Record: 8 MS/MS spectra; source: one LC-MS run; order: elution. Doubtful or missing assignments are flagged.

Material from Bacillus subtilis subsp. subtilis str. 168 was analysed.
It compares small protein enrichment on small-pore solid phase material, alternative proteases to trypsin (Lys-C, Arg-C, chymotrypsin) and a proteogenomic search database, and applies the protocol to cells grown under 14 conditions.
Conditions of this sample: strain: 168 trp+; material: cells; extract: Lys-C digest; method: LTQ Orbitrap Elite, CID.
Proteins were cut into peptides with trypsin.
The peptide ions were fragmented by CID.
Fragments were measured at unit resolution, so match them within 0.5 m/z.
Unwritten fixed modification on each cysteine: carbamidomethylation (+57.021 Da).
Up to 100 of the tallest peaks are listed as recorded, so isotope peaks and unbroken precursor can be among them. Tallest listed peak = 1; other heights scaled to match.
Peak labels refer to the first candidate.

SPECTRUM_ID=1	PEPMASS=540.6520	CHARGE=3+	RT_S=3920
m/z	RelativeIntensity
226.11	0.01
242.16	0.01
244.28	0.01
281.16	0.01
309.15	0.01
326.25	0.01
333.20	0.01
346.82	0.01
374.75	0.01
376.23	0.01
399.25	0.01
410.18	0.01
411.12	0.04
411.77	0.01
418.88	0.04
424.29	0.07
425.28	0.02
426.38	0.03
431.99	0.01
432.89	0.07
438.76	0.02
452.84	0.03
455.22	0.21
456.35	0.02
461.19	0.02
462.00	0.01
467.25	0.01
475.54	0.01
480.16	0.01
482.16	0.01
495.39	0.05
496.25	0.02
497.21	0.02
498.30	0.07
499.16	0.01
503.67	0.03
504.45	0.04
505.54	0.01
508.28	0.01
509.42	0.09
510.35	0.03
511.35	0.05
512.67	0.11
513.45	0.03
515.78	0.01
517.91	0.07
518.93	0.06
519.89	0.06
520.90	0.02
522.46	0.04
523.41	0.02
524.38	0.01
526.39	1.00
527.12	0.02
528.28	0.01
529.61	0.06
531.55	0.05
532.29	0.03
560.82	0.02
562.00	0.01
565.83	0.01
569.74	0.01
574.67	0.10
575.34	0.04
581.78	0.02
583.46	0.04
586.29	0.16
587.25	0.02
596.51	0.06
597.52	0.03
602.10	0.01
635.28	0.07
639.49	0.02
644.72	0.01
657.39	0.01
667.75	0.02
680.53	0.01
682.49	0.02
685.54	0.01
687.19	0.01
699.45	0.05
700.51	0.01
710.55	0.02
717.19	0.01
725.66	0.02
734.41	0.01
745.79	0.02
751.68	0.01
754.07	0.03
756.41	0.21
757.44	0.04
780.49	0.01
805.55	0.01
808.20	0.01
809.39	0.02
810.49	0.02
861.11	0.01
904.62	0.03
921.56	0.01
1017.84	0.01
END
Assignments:
ion	m/z
b4	426.38
b8++	432.89
y4	455.22
y4 isotope	456.35
a5	511.35
y9++	512.67
b10++	517.91
b11-H2O++ or b11-NH3++	574.67
b11++	583.46
y5	586.29
y5 isotope	587.25
b6	596.51
y6	699.45
y6 isotope	700.51
y13++	725.66
y14++	754.07
y7	756.41
y7 isotope	757.44
Candidates:
#1 IGRVLGPK[+43.0058]GLMPNPK	strong, 85%
Precursor error: +0.0 ppm
Explained intensity: 32%
Backbone bonds with an ion: 8 of 14

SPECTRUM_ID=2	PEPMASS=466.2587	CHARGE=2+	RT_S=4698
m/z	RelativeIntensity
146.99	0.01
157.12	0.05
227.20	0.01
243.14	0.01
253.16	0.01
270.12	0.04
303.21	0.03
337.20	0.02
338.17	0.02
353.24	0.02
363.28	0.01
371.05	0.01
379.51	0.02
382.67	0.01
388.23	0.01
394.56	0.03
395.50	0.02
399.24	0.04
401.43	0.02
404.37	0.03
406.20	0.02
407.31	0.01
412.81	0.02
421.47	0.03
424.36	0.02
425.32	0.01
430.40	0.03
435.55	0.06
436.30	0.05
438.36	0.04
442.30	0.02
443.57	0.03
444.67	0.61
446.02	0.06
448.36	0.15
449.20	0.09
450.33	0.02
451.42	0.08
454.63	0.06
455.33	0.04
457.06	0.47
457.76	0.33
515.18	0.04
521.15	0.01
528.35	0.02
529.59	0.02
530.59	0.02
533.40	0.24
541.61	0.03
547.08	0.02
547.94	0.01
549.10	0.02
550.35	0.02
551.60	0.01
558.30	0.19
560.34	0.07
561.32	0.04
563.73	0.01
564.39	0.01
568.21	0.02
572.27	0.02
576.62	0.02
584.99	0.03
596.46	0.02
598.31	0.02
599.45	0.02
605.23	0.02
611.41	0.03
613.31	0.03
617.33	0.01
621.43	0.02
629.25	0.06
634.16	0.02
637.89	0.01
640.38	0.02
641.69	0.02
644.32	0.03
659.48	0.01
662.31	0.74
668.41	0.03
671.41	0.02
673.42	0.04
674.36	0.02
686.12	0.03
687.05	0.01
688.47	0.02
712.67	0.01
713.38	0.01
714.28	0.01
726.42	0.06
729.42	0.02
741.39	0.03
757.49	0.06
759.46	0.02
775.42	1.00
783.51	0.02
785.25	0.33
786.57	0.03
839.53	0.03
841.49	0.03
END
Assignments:
ion	m/z
b1	157.12
b2	270.12
y3	303.21
b3	399.24
parent-H2O++	457.06
y5-H2O	515.18
b4	528.35
y5	533.40
b5	629.25
y6-H2O	644.32
y6	662.31
y7	775.42
b7	785.25
Candidates:
#1 [+43.0058]-IIEETGVK	strong, 85%
Precursor error: +0.7 ppm
Explained intensity: 48%
Backbone bonds with an ion: 6 of 7

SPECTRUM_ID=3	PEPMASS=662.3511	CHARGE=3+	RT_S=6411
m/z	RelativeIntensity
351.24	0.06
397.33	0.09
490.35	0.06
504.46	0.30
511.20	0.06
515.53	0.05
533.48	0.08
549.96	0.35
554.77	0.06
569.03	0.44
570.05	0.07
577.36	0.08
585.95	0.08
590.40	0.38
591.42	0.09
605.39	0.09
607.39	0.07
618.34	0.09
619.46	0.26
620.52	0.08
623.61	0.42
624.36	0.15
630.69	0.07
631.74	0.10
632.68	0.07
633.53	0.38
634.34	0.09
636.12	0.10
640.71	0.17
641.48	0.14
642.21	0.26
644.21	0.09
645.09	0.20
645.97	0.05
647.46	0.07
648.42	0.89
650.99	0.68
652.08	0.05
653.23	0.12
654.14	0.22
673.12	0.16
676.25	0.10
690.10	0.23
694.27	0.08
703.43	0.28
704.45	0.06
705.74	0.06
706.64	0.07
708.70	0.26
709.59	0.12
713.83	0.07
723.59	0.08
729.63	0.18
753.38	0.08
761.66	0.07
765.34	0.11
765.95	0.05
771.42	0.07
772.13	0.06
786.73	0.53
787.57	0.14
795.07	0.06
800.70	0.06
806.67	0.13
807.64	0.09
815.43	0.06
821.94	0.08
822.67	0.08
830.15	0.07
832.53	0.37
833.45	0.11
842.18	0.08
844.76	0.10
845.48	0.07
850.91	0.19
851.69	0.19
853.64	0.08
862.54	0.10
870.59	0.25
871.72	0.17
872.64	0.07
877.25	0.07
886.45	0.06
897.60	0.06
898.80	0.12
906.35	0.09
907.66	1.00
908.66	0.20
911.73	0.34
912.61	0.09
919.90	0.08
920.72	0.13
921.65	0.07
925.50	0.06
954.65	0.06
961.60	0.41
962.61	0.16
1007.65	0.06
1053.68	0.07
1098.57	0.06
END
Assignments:
ion	m/z
b3-NH3	397.33
y5	533.48
y10++	549.96
b9++	577.36
y6	590.40
y6 isotope	591.42
y11++	623.61
b10++	642.21
y12++	673.12
y7	703.43
y7 isotope	704.45
y13++	729.63
y14++	786.73
y8	832.53
y8 isotope	833.45
y15++	850.91
b15-H2O++	853.64
b15++	862.54
b7-NH3	870.59
b7-NH3 isotope	871.72
y16++	907.66
y9	961.60
y9 isotope	962.61
y10	1098.57
Candidates:
#1 K[+43.0058]LENIVFHEELGSLADK	moderate, 65%
#2 [+43.0058]-KLENIVFHEELGSLADK	very weak, 20%
Same sequence; the site is what is uncertain.

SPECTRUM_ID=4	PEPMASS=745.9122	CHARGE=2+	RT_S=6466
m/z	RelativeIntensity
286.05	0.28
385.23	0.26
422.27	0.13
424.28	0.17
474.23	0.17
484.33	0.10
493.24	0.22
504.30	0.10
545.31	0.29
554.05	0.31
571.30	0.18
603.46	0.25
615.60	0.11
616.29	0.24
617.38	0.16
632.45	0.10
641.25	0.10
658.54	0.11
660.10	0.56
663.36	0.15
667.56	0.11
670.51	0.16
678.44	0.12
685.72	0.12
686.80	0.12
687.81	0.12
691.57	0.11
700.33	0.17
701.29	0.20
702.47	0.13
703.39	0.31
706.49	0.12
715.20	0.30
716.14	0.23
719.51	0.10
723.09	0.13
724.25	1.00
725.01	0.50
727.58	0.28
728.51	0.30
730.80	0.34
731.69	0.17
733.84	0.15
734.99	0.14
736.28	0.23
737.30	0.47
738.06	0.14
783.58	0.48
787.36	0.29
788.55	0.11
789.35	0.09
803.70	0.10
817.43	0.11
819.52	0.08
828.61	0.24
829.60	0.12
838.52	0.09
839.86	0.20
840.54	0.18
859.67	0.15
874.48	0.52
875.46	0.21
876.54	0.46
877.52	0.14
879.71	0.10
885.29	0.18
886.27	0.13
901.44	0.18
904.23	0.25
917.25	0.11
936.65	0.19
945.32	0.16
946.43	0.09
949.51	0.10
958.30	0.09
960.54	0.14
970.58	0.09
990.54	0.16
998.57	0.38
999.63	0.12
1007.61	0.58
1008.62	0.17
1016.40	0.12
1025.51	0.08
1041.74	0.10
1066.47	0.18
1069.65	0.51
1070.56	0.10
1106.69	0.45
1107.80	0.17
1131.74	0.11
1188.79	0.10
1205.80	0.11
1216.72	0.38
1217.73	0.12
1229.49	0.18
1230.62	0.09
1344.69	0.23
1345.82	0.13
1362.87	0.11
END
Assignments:
ion	m/z
b2	286.05
b3	385.23
y3	422.27
b4	484.33
y4	493.24
y9++	504.30
y10++	554.05
y11++	603.46
y12++	660.10
y6	663.36
parent-H2O++	737.30
y7	819.52
y8	876.54
y8 isotope	877.52
y9-NH3	990.54
b9	998.57
b9 isotope	999.63
y9	1007.61
y9 isotope	1008.62
b10	1069.65
b10 isotope	1070.56
y10	1106.69
y10 isotope	1107.80
y11	1205.80
b11	1216.72
b11 isotope	1217.73
b12	1344.69
b12 isotope	1345.82
Candidates:
#1 [+43.0058]-ELVVMGRGLAFQK	strong, 85%
Precursor error: +1.6 ppm
Explained intensity: 35%
Backbone bonds with an ion: 11 of 12

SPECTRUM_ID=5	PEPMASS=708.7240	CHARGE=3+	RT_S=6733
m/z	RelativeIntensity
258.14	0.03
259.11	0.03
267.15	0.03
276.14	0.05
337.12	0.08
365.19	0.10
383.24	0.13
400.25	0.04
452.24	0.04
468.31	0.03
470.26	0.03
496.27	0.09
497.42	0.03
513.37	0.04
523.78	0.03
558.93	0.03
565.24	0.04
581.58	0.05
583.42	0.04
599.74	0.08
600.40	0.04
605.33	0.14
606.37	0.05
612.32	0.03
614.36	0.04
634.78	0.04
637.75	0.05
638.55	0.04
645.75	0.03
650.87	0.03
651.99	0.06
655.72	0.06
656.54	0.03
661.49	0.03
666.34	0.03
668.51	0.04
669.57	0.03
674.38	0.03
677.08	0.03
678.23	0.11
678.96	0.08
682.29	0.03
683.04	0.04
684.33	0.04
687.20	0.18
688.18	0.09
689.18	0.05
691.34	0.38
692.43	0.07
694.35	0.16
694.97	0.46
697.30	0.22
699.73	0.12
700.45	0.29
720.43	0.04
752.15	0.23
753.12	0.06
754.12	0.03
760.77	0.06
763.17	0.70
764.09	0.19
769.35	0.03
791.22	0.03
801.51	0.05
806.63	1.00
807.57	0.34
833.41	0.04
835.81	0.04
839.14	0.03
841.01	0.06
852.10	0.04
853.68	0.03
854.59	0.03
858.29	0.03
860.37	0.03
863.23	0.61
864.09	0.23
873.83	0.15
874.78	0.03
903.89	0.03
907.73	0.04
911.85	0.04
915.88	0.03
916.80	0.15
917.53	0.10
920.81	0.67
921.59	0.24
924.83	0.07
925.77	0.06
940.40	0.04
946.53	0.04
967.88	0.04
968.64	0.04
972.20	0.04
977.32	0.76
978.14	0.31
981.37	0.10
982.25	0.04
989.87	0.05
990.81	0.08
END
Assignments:
ion	m/z
y2	276.14
b3-NH3	383.24
b3	400.25
b4-NH3	496.27
b4-NH3 isotope	497.42
b4	513.37
b5	600.40
y5	605.33
y5 isotope	606.37
b12-NH3++ or b12-H2O++	694.35
b6	697.30
y6	720.43
y13++	763.17
y14++	806.63
y7	833.41
y15++	863.23
y16++	920.81
y8	946.53
y17++	977.32
Candidates:
#1 [+43.0058]-KIDISPPRVELLDVTEEK	moderate, 75%
#2 K[+43.0058]IDISPPRVELLDVTEEK	very weak, 15%
Same sequence; the site is what is uncertain.

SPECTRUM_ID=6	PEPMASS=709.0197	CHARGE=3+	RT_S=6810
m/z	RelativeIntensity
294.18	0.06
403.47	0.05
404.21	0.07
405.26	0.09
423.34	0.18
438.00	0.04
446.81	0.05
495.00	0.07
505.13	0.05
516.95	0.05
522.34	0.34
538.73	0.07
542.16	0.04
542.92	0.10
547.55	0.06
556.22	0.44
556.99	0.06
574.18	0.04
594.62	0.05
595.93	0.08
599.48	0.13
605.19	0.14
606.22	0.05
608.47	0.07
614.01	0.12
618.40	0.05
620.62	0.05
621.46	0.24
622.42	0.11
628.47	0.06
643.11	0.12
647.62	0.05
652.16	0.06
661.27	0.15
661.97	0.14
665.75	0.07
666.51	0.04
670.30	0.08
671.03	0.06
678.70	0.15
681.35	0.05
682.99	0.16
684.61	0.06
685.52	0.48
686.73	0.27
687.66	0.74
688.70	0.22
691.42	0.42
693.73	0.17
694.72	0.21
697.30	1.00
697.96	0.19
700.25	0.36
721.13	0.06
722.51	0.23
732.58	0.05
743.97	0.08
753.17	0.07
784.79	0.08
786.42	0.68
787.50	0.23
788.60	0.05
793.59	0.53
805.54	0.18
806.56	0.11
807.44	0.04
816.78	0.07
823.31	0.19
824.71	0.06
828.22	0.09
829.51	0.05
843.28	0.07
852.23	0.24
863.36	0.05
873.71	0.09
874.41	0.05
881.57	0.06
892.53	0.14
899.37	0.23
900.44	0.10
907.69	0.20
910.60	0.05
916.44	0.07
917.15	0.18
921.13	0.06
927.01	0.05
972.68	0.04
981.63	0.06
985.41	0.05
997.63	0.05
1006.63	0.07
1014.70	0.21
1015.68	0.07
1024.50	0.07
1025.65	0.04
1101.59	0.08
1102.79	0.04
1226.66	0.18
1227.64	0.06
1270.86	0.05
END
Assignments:
ion	m/z
y2	294.18
y3-H2O	405.26
y3	423.34
y4 or b4	522.34
b10++	556.22
y10-H2O++	599.48
y10++	608.47
b11++	614.01
b5	621.46
b5 isotope	622.42
y11-H2O++	643.11
y5	685.52
b13++	721.13
b6	722.51
y6	786.42
y6 isotope	787.50
b14-H2O++ or y14-H2O++	793.59
b7-H2O	805.54
b7-H2O isotope	806.56
b15++	852.23
y7-H2O	881.57
b8-H2O	892.53
b16-H2O++	907.69
b8	910.60
b9-H2O	1006.63
y8	1014.70
y8 isotope	1015.68
b9	1024.50
b9 isotope	1025.65
y9	1101.59
y9 isotope	1102.79
b11	1226.66
b11 isotope	1227.64
Candidates:
#1 [+43.0058]-LVHEVTTSNSDLTYVEFK	moderate, 65%

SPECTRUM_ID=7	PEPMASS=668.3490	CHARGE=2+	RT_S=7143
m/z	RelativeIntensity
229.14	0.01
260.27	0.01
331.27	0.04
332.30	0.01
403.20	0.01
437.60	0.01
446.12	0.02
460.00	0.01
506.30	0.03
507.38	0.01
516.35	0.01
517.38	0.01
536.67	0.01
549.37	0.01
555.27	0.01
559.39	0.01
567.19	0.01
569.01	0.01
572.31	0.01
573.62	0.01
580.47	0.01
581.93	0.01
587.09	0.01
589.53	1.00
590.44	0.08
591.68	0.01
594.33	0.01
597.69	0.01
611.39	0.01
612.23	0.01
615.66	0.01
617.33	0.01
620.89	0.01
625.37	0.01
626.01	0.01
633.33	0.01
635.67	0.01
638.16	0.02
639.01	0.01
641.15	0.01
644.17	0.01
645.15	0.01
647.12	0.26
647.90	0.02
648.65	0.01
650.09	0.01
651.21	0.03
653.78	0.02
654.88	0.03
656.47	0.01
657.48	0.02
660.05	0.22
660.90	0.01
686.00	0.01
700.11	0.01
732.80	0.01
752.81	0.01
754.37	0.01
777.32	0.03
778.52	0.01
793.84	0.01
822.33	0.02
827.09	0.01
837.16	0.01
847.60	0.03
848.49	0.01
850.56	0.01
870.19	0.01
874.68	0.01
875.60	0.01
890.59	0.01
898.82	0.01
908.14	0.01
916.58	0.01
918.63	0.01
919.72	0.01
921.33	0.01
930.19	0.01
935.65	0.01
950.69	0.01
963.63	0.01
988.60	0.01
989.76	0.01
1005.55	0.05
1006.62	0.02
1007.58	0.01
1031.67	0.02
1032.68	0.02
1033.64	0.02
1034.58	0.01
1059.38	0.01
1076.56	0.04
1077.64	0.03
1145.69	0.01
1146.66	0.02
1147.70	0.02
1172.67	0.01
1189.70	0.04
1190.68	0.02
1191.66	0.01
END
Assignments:
ion	m/z
y3	331.27
y10++	589.53
b5-NH3	647.12
b6	777.32
b6 isotope	778.52
b8	1005.55
b8 isotope	1006.62
b9	1076.56
b9 isotope	1077.64
b10	1189.70
b10 isotope	1190.68
Candidates:
#1 [+43.0058]-DFRSDLLDAIK	moderate, 75%

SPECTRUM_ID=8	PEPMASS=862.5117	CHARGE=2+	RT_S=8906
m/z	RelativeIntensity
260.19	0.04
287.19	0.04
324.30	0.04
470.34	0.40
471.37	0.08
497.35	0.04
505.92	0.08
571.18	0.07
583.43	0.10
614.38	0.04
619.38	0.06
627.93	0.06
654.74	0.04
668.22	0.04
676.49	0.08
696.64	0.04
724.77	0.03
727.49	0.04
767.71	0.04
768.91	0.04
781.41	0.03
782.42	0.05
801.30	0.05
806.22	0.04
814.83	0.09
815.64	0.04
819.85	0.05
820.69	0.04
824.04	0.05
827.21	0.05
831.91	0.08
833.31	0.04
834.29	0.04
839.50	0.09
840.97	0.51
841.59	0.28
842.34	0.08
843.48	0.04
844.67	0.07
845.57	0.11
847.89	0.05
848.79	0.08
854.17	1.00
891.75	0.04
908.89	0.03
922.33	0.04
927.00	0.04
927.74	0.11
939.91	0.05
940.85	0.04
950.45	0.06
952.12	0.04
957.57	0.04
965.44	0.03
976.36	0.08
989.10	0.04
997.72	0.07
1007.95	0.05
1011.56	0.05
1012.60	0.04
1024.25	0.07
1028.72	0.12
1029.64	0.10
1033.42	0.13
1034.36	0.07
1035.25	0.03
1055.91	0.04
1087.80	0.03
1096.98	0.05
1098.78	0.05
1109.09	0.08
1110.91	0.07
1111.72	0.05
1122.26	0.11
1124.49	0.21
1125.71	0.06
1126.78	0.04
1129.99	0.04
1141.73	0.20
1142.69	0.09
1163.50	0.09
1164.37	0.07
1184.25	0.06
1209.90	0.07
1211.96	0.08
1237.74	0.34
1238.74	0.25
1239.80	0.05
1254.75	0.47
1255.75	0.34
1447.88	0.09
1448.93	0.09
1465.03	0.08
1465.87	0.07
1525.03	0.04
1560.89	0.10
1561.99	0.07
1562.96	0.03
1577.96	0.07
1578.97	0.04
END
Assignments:
ion	m/z
y2	260.19
y4	470.34
y4 isotope	471.37
b3-H2O	497.35
y5	583.43
b4	614.38
b11++	676.49
y6	696.64
b5	727.49
y7	767.71
b6-NH3	839.50
b7	957.57
y9	997.72
b8-NH3	1011.56
b8-NH3 isotope	1012.60
b8	1028.72
y10	1110.91
y10 isotope	1111.72
b9-NH3	1124.49
b9	1141.73
b9 isotope	1142.69
y11	1209.90
b10-NH3	1237.74
b10-NH3 isotope	1238.74
b10	1254.75
b10 isotope	1255.75
b12-NH3	1447.88
b12-NH3 isotope	1448.93
b12	1465.03
b12 isotope	1465.87
y13	1525.03
b13-NH3	1560.89
b13-NH3 isotope	1561.99
b13	1577.96
b13 isotope	1578.97
Candidates:
#1 [+43.0058]-RWEVLETAILPLIK	moderate, 70%